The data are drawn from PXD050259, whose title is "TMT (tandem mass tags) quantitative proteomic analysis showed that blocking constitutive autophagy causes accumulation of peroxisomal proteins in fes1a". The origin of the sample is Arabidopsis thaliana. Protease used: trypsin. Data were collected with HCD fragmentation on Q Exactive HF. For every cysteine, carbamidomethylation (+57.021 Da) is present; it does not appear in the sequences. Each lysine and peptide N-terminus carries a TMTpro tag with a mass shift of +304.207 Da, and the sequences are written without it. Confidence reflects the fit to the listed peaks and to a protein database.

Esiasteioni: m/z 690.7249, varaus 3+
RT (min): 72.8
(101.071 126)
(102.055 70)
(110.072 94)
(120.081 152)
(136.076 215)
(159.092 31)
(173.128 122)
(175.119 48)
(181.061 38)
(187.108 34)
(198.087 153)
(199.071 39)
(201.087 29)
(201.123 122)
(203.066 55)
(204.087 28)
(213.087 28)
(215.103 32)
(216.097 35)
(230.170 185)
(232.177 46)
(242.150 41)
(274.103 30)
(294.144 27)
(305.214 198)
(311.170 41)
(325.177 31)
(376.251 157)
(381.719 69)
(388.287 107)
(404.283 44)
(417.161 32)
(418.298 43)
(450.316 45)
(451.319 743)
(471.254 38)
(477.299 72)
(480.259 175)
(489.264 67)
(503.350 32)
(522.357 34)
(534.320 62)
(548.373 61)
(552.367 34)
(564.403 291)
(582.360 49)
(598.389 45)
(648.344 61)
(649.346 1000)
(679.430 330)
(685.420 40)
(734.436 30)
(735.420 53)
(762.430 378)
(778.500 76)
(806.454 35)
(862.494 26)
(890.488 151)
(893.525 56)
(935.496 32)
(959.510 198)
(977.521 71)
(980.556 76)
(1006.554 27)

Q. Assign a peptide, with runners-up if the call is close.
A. ATGDLQSLSDVDLK (firm, 99%)

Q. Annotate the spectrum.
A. 451.319 = y1; 564.403 = y2; 679.430 = y3; 778.500 = y4; 893.525 = y5; 980.556 = y6; 376.251 = b1; 477.299 = b2; 534.320 = b3; 649.346 = b4; 762.430 = b5; 890.488 = b6; 977.521 = b7; 959.510 = b7-H2O; 734.436 = a5; 862.494 = a6; 173.128 = SL-CO internal; 187.108 = DV-CO internal; 198.087 = QS-H2O internal; 201.123 = SL internal; 203.066 = SD internal; 215.103 = DV internal; 216.097 = QS internal; 242.150 = LQ internal; 274.103 = TGD internal; 417.161 = SDVD internal; 101.071 = Q immonium; 305.214 = intact tag

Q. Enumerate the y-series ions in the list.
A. y1, y2, y3, y4, y5 and y6.